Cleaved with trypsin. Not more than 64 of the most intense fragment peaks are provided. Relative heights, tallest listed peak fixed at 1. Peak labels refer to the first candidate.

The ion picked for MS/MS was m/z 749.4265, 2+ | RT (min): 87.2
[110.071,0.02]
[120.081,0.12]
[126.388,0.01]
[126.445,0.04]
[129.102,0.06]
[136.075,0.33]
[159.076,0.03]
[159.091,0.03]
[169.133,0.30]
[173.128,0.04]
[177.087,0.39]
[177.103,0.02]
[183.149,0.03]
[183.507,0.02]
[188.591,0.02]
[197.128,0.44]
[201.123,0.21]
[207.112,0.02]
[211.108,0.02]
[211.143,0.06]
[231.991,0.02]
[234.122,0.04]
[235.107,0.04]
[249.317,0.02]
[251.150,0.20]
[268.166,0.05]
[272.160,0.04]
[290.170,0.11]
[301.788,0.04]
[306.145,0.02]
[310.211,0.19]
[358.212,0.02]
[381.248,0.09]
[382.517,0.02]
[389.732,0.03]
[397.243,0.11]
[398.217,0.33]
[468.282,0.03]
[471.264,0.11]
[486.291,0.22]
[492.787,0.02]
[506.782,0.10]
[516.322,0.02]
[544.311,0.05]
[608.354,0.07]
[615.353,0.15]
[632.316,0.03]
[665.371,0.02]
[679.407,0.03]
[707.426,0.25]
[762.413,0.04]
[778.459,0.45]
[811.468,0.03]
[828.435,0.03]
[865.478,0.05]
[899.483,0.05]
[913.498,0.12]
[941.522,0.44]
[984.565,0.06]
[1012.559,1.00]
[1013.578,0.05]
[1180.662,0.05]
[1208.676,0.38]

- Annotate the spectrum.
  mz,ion
110.07,imm(H)
120.08,imm(F)
136.08,imm(Y)
159.08,y2-H2O
169.13,internal PV-CO
173.13,internal IS-CO
177.09,y2
183.15,internal PL-CO
197.13,internal PV
201.12,internal IS
207.11,internal AY-CO
211.14,internal PL
235.11,internal AY
251.15,b2
268.17,internal APV
272.16,y3-H2O
290.17,y3
306.15,internal AYA
310.21,internal PLV
358.21,internal FPL
381.25,internal PLVA
389.73,b7^2
397.24,internal PVIS
398.22,b3
468.28,y5-H2O
471.26,b8^2
486.29,y5
506.78,b9^2
544.31,internal PLVAY
608.35,b5
615.35,internal PLVAYA
707.43,b6
778.46,b7
941.52,b8
984.57,a9
1012.56,b9
1208.68,b11

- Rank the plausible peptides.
  IHFPLVAYAPVISA, firm

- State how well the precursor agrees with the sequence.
  The calculated m/z is 749.4268, so the error is -0.5 ppm.